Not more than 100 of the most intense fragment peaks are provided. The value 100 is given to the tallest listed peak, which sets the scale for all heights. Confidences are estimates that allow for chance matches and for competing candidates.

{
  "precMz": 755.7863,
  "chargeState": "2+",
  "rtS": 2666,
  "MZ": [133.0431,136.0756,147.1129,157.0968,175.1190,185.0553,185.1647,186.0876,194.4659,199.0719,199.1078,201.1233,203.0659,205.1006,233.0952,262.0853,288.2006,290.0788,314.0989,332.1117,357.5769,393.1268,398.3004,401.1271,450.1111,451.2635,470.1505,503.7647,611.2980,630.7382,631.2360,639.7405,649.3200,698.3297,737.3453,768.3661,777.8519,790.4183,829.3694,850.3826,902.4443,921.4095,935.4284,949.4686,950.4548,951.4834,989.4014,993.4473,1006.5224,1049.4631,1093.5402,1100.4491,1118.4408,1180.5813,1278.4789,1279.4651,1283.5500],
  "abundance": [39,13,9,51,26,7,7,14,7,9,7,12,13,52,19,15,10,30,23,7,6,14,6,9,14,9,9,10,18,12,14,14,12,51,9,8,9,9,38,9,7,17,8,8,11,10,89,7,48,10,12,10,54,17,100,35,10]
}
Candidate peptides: {"TMC[Carbamidomethyl]EC[Carbamidomethyl]MSC[Carbamidomethyl]YLR": 0.99}
Modifications: carbamidomethylation on C3, carbamidomethylation on C5 and carbamidomethylation on C8
Chemical formula: C58H95N17O20S5
Share of listed intensity explained: 57%
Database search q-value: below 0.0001
Residues the ladder does not order: T1-M2
Fragment matches: {"y9": 1278.4789, "y7": 989.4014, "y8": 1118.4408, "a2": 205.1006, "y5": 698.3297, "immonium C(cam)": 133.0431, "y6": 829.3694, "internal-C[Carbamidomethyl]E": 290.0788, "y1": 175.1190, "b2": 233.0952, "y4": 611.2980, "internal-C[Carbamidomethyl]E-CO": 262.0853, "y9(2+)": 639.7405, "internal-C[Carbamidomethyl]EC[Carbamidomethyl]": 450.1111, "b3": 393.1268, "y9-H2O(2+) isotope": 631.2360, "immonium Y": 136.0756, "y9-H2O(2+)": 630.7382, "y2": 288.2006, "y3": 451.2635}

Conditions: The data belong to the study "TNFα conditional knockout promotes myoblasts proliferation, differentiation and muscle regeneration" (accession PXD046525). Sampled organism(s): Mus musculus. Experimental condition: material: primary myoblasts; genotype: floxed control (Tnf flox); time: 2 days differentiation; extract: nuclear protein fraction. Protease: trypsin. Fragmentation: HCD; instrument: Orbitrap Exploris 480.